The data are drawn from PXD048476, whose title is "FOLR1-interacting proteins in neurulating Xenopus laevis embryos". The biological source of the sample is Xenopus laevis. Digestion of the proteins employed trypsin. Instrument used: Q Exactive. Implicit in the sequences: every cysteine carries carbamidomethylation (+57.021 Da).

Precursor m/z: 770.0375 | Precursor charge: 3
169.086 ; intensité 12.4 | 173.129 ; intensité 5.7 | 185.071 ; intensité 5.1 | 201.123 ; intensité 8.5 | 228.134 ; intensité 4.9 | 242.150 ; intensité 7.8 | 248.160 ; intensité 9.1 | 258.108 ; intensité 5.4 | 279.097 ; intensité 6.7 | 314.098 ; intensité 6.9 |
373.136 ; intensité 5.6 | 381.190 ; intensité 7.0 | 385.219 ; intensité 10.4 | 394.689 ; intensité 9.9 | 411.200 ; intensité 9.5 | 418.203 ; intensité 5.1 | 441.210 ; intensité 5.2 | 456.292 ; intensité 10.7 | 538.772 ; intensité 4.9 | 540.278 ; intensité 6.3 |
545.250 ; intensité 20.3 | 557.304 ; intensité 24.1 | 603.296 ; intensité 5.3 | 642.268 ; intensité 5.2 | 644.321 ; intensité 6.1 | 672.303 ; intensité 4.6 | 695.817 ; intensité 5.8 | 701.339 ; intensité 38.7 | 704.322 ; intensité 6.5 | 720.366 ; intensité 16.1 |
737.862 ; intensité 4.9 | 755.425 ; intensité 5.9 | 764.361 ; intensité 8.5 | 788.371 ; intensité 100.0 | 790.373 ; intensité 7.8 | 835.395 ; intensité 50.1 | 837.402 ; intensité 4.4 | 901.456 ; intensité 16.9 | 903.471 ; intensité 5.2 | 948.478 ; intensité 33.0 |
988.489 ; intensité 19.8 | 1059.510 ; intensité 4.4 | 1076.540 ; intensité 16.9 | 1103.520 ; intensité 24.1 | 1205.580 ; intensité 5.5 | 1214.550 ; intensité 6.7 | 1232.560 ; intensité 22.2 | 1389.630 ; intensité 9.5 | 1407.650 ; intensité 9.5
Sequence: KSQNVYDLQEDSISGVCHTK
Est. probability: 99%
Runners-up: nothing close
Mods: only the fixed ones; Precursor mass error: +4.6 ppm; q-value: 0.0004; Observed mass: 2307.091 Da
Assignments: 788.371: y7, 835.395: b7, 701.339: y6, 948.478: b8, 557.304: b5, 1103.520: y10, 1232.560: y11, 545.250: y4, 988.489: y9, 901.456: y8, 1076.540: b9, 720.366: b6, 385.219: y3, 394.689: y7++, 1389.630: b12-H2O, 1407.650: b12, 248.160: y2, 201.123: int. SI, 764.361: p-NH3+++, 242.150: int. LQ, 279.097: int. YD, 1214.550: y11-H2O, 704.322: b12++, 540.278: b5-NH3, 644.321: y5, 173.129: int. SI-CO, 373.136: int. QED, 1205.580: b10, 258.108: int. QE, 603.296: b10++, 441.210: b4-NH3, 418.203: b7++, 538.772: b9++, 672.303: y12-NH3++, 1059.510: b9-NH3